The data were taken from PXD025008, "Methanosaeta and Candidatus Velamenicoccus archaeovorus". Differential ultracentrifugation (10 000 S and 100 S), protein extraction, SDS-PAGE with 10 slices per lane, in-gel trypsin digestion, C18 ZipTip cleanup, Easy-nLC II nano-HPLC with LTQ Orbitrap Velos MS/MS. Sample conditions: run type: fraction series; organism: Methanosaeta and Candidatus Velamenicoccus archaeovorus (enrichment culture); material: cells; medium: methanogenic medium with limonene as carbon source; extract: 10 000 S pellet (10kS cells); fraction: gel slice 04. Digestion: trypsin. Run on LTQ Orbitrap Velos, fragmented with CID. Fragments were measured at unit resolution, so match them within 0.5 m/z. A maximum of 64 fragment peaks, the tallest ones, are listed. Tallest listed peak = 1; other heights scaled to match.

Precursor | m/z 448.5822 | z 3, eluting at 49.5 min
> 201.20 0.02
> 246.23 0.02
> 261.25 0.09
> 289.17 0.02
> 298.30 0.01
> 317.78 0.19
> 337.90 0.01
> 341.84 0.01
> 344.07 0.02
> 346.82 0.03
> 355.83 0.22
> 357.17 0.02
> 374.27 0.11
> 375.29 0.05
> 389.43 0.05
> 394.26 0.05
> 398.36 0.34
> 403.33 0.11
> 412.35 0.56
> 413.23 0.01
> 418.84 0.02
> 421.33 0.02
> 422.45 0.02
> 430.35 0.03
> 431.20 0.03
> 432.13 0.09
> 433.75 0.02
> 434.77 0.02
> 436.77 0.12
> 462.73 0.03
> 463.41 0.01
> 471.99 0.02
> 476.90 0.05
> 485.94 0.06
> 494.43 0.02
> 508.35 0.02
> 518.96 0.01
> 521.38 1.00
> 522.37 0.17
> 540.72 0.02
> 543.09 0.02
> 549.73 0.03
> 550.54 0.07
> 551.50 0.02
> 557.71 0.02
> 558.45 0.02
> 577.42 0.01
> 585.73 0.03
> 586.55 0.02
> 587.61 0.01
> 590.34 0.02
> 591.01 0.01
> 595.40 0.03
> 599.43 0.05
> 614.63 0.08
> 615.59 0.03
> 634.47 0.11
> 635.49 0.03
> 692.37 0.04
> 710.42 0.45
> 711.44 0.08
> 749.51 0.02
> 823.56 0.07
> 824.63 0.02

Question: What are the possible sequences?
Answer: GIHLSSDIFQVK
Confidence: confident

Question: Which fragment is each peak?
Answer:
374.27	y3 +QVK
521.38	y4 +F
261.25	y4++
634.47	y5 +I
317.78	y5++
418.84	y7++ +SD
595.40	b6
710.42	b7 +D
355.83	b7++
823.56	b8 +I
412.35	b8++
485.94	b9++ +F
599.43	b11++ +QV
692.37	b7-H2O
403.33	b4-H2O or b8-H2O++
522.37	y4 13C
635.49	y5 13C
711.44	b7 13C
824.63	b8 13C